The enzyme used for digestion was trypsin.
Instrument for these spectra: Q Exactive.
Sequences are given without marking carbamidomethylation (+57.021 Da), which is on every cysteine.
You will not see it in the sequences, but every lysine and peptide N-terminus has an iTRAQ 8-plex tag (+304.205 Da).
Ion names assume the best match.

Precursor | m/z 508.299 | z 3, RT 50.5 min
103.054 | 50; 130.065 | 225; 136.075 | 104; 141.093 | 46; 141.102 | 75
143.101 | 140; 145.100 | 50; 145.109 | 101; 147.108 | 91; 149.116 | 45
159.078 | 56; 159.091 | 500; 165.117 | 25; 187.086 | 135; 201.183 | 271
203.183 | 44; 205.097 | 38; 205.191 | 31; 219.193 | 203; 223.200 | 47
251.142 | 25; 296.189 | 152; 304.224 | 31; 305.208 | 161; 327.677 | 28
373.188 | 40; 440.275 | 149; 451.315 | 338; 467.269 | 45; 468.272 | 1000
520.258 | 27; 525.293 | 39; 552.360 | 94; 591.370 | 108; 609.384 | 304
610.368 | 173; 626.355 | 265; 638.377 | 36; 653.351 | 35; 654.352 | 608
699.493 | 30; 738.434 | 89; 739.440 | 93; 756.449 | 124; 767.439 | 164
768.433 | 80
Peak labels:
- b1, 468.272
- b2, 654.352
- imm(W), 159.091
- y1, 451.315
- y3, 609.384
- a2, 626.355
- b3, 767.439
- y3-H2O++, 296.189
- a1, 440.275
- y4, 756.449
- y3-H2O, 591.370
- imm(Y), 136.075
- y2, 552.360
- a3, 739.440
- y4-H2O, 738.434
- internal FG, 205.097
Ranking:
  YWIFGTK (confidence 0.98)
Mods: only the fixed ones
Theoretical neutral mass: 1521.8805 Da
Cleavages seen: 6 of 6
Protein match: Putative complement factor h (FH, A0A3Q9U4I2)
Organism: Ctenopharyngodon idella